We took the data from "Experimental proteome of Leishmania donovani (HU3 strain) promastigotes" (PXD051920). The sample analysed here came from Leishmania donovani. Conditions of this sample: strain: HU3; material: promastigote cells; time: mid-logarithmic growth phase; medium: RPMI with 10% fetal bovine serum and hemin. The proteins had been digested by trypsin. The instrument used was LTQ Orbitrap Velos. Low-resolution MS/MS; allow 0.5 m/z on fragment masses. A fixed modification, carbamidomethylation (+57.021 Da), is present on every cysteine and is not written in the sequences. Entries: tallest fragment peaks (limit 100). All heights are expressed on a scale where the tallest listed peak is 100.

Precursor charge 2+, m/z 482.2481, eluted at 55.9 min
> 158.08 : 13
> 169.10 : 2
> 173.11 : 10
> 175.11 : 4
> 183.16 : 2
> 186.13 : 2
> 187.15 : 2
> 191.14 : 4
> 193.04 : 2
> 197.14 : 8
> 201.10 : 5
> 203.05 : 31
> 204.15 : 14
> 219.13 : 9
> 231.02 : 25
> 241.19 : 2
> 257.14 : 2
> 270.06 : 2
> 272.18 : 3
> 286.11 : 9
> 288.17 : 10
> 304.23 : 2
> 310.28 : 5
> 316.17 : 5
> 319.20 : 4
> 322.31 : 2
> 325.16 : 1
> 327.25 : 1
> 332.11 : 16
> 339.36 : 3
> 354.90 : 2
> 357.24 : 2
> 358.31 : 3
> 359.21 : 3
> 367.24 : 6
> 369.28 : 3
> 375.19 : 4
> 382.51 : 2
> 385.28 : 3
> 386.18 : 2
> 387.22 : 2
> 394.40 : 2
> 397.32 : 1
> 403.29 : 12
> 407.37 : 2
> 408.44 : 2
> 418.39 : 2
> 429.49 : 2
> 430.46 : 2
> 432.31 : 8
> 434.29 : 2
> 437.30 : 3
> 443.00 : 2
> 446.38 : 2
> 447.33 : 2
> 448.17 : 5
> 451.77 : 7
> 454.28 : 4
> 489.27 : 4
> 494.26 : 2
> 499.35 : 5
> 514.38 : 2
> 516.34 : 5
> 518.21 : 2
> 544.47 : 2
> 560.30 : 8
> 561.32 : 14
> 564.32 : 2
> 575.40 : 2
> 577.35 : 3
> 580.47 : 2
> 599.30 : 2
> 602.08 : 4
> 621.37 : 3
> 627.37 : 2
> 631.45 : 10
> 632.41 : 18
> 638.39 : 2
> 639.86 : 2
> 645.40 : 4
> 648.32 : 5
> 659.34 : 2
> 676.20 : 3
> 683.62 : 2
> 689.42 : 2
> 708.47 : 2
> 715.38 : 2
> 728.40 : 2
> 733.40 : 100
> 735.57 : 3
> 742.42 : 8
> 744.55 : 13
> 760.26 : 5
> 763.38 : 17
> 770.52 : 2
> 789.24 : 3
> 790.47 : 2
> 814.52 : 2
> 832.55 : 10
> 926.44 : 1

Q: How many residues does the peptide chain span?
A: A total of 9 residues.

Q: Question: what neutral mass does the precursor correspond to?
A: Subtract 1.00728 from the m/z and multiply the result by 2: 962.482 Da.

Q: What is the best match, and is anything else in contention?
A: MVTAELDGK
How sure: 0.98
Alternatives: none in contention

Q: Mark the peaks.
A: 187.15 -> y(2)-NH3 | 203.05 -> a(2) | 231.02 -> b(2) | 319.20 -> y(3) | 332.11 -> b(3) | 385.28 -> b(4)-H2O | 403.29 -> b(4) | 432.31 -> y(4) | 514.38 -> b(5)-H2O | 561.32 -> y(5) | 627.37 -> b(6)-H2O | 632.41 -> y(6) | 645.40 -> b(6) | 715.38 -> y(7)-H2O | 733.40 -> y(7) | 742.42 -> b(7)-H2O | 760.26 -> b(7) | 832.55 -> y(8)

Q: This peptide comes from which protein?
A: 3-hydroxyacyl-CoA dehydrogenase, NAD binding domain family protein (CGC21_32090, A0A3Q8IH31), residues 363 to 371 (shared; other genes: 1).

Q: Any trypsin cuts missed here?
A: None present.

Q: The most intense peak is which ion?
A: m/z 733.40: y(7), the last 7 residues (TAELDGK), charge 1+.